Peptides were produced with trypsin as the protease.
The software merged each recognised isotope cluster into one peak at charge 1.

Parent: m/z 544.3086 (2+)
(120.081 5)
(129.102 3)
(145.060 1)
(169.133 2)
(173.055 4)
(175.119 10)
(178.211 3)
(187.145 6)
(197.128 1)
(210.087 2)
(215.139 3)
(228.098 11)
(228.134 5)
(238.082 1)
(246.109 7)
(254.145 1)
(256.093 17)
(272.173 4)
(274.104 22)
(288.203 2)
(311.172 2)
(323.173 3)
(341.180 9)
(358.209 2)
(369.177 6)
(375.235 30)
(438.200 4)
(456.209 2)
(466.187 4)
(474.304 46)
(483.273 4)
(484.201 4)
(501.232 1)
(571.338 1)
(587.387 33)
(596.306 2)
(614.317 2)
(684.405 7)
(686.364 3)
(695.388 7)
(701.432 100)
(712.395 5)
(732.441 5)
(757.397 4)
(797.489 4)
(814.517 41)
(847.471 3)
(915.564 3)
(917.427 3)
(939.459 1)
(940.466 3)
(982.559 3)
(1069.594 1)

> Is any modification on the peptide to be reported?
No, there is none to report.

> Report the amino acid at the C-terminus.
Arginine (R)

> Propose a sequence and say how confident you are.
DGTLNLVSIR
Chance of being right: 0.99

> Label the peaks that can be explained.
y6 (701.432); y4 (474.304); y7 (814.517); y5 (587.387); y3 (375.235); b3 (274.104); b3-H2O (256.093); y1 (175.119); a3 (246.109); y6-NH3 (684.405); internal TL-CO (187.145); b4-H2O (369.177); internal LN (228.134); b5-NH3 (484.201); b2 (173.055); y7-NH3 (797.489); y8 (915.564); internal TL (215.139); y3-NH3 (358.209); b6-H2O (596.306); y2 (288.203); b6 (614.317); a2 (145.060); internal TL-H2O (197.128); b5 (501.232)

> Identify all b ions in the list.
b2, b3, b5 and b6.